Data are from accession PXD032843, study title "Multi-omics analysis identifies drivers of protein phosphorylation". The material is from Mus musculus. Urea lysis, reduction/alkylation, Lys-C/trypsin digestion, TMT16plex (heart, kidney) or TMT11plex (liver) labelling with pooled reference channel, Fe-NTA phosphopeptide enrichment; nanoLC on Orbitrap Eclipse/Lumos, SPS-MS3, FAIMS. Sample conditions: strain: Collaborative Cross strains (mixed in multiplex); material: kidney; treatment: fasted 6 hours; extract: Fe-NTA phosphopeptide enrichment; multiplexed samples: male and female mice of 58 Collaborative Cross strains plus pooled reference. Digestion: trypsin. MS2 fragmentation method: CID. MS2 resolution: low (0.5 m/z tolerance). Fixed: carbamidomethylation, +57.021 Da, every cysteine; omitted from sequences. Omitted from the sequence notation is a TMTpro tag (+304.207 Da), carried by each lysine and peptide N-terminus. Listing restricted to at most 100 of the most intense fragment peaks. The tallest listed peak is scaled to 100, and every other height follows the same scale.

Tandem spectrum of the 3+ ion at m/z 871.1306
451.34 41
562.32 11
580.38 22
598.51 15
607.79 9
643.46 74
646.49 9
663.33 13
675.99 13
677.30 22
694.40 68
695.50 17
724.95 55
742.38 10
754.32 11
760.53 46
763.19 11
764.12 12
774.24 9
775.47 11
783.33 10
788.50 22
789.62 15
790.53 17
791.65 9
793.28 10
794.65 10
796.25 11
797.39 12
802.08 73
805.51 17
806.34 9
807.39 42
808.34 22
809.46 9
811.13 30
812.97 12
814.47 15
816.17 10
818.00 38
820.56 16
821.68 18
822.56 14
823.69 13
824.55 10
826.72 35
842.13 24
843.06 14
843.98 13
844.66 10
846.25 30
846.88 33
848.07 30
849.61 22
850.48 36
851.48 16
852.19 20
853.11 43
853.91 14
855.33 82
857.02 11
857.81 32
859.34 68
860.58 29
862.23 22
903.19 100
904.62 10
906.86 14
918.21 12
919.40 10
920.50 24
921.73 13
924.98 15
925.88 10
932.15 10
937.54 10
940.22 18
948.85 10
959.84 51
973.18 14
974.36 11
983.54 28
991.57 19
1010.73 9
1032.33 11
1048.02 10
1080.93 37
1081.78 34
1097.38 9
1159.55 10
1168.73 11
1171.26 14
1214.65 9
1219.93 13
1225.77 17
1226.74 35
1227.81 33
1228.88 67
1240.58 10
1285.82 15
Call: TIS(+79.97)AQDTLAYATALLNEK, probability 65%; or T(+79.97)ISAQDTLAYATALLNEK, probability 20%; or TISAQDT(+79.97)LAYATALLNEK, probability 15%
These differ only in where the modification sits.
Protein: Ubiquitin carboxyl-terminal hydrolase 24 (Usp24, B1AY13); Position in protein: 2556-2573; Measured neutral mass: 2610.370 Da
Peak assignments under the best match: b14^2 903.19 | b9^2 643.46 | b12-H2O^2 802.08 | y3 694.40 | b10^2 724.95 | b15^2 959.84 | b11^2 760.53 | y4 807.39 | y1 451.34 | b17^2 1080.93 | b13^2 846.88 | b12^2 811.13 | y5 920.50 | y2 580.38 | y4 13C 808.34 | y6 991.57 | y3 13C 695.50 | b10-H3PO4^2 675.99 | b17-H3PO4^2 1032.33 | b8 1214.65